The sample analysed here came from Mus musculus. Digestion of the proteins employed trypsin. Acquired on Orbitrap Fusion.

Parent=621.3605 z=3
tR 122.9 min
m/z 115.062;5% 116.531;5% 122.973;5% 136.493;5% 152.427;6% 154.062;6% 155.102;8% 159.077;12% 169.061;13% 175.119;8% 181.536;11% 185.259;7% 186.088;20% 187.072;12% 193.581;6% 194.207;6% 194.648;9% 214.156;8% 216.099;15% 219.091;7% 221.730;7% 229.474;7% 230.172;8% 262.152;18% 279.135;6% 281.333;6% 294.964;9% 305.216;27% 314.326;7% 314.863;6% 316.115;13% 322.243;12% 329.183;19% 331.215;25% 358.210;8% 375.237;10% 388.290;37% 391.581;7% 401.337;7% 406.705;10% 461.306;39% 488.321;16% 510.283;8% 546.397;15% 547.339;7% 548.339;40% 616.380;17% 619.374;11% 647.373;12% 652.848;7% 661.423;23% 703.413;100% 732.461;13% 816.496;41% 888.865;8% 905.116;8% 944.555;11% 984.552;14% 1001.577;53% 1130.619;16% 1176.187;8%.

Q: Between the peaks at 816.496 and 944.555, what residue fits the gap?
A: The separation is 128.059, consistent with glutamine (Q) at residue mass 128.059.

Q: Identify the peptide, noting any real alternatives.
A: IK[+304.2071]DAEGQISQLLSR - 0.99

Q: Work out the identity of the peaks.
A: 159.077 is int DA-CO; 175.119 is y1; 186.088 is int GQ; 187.072 is int DA; 216.099 is int SQ; 262.152 is y2; 305.216 is intact tag; 316.115 is int DAE; 329.183 is int QIS; 331.215 is b3(2+); 358.210 is y3-NH3; 375.237 is y3; 488.321 is y4; 546.397 is b2; 548.339 is int K[+304.2071]D; 616.380 is y5; 619.374 is int K[+304.2071]DA; 661.423 is b3; 703.413 is y6; 732.461 is b4; 816.496 is y7; 944.555 is y8; 984.552 is y9-NH3; 1001.577 is y9; 1130.619 is y10

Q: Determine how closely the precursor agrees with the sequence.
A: Taking 621.3604 as the calculated m/z, the error equals +0.2 ppm.

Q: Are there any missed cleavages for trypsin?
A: 1, after K2.